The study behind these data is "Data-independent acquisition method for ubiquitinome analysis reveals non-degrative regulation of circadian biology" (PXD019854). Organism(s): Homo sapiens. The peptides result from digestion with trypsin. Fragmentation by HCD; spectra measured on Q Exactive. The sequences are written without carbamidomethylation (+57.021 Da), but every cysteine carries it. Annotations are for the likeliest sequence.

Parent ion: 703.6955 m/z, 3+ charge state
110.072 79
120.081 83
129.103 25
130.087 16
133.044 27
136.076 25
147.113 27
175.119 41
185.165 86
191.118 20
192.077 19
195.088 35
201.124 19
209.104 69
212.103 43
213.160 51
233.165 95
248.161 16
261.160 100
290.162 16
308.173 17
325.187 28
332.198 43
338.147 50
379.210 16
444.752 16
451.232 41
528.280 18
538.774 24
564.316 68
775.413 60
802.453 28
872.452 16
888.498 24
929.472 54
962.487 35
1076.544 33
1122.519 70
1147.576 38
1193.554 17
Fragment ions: 175.119 [y1 +R]; 802.453 [y6]; 962.487 [y7 +C]; 1122.519 [y8 +C]; 209.104 [b2 +AH]; 338.147 [b3 +E]; 451.232 [b4 +I]; 564.316 [b5 +L]; 775.413 [b7 +PN]; 888.498 [b8 +L]; 444.752 [b8^2+]; 325.187 [int(LPN)]; 110.072 [imm(H)]; 133.044 [imm(C(cam))]
Proposed peptide: AHEILPNLVCCSAK[GG]NLR [high]
Calculated monoisotopic mass: 2108.0619 Da | Precursor error: +1.3 ppm | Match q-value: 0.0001 | From protein: T-complex protein 1 subunit theta (CCT8, P50990) | Organism: Homo sapiens | Observed mass: 2108.065 Da | Residues whose order the peaks leave open: A1-H2, P6-N7, S12-L16